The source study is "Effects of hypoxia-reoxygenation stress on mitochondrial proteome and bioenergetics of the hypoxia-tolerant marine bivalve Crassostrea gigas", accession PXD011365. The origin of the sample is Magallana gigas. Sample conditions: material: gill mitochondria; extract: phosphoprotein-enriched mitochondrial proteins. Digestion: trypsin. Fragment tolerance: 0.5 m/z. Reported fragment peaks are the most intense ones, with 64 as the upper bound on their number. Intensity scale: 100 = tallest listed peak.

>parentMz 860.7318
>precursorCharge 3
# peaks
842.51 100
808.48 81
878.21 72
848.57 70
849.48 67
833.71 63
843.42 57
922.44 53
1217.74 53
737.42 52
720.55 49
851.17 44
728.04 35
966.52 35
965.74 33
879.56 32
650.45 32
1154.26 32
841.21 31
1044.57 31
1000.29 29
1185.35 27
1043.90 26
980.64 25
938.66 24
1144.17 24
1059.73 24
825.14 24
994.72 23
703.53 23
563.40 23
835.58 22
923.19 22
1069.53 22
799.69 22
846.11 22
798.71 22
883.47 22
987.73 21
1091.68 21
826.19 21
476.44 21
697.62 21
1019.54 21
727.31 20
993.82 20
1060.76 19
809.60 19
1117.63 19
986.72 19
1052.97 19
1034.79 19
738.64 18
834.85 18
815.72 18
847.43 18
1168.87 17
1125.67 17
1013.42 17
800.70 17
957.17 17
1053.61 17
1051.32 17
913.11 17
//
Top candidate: LC(cam)YIALDFESEMQTAASSSSLEK
Conf.: more likely than not
Not ruled out: LC(cam)YVALDFETEMQTAASSSSLEK - less likely; LC(cam)YVALDFEQEMTTAASSSSLEK - less likely
Peak identities under the best match: 476.44 y4+; 563.40 y5+; 650.45 y6+; 737.42 y7+; 808.48 y8+; 809.60 y8+ isotope; 842.51 b14-H2O++; 878.21 b15-H2O++; 879.56 y9+; 922.44 b16++; 957.17 b17-H2O++; 980.64 y10+ or y18++; 1052.97 b19++; 1125.67 b9+; 1144.17 b21-H2O++; 1154.26 y21++; 1217.74 b22++